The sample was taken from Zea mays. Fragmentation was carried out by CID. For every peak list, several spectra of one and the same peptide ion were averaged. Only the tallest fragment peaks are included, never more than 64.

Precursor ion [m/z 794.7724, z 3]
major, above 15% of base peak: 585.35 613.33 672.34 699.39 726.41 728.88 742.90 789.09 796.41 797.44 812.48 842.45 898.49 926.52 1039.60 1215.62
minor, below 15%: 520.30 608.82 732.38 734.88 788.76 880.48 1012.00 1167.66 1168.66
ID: KQDVAALATPGYQLNLNPLDIK
Estimated confidence: high, 90%
Mods: none | Monoisotopic mass: 2381.2955 Da | Matched intensity: 91% | Bond coverage: 10 of 21 | Residues whose order the peaks leave open: K1-A6, P10-Y12, P18-K22
Fragment assignments:
ion	m/z
y5	585.35
y6	699.39
y7	812.48
y8	926.52
y9	1039.60
y9 2+	520.30
y10	1167.66
y13 2+	742.90
b6	613.33
b7	726.41
b8	797.44
b9	898.49
b12	1215.62
b13 2+	672.34
b14 2+	728.88
b16 2+	842.45
b9-H2O	880.48
precursor-H2O 3+	788.76
precursor-NH3 3+	789.09
y10 iso1	1168.66